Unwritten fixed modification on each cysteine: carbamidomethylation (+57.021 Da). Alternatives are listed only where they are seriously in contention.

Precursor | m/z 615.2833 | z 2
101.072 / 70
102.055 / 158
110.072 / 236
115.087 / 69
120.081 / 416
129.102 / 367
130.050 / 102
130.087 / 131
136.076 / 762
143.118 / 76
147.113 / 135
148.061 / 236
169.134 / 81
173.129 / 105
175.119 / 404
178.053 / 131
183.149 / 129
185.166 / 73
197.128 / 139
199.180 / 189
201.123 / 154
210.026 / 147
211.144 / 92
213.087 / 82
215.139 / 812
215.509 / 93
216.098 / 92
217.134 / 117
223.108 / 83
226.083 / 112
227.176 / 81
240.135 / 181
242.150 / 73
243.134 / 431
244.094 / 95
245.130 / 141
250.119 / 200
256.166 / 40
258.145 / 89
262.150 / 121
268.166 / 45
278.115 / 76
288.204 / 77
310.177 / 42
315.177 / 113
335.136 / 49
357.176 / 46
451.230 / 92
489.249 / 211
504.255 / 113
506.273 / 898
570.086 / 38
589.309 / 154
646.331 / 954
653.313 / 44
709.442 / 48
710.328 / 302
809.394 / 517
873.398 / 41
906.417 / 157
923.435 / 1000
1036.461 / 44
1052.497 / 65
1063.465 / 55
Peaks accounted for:
m/z 102.055: imm(E)
m/z 120.081: imm(F)
m/z 136.076: imm(Y)
m/z 175.119: y1
m/z 215.139: a2
m/z 243.134: b2
m/z 262.150: y2
m/z 335.136: NYG internal
m/z 357.176: b3
m/z 489.249: y4-NH3
m/z 506.273: y4
m/z 589.309: y5-CH4SO
m/z 646.331: y6-CH4SO
m/z 653.313: y5
m/z 710.328: y6
m/z 809.394: y7-CH4SO
m/z 873.398: y7
m/z 923.435: y8-CH4SO
Proposed peptide: LENYGM(ox)PFSR
Probability correct: 99%
Modifications: oxidation on M6; Monoisotopic mass: 1228.5547 Da; Intensity explained: 59%; Organism: Mus musculus; Termini: one end was not made by the enzyme; Residues the ladder does not order: L1-E2, P7-F8

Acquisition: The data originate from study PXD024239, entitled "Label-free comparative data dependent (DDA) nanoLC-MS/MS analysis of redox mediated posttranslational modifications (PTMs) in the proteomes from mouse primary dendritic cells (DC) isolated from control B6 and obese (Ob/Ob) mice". The sample under study is from Mus musculus. Digestion of the proteins employed trypsin. Run on Q Exactive HF.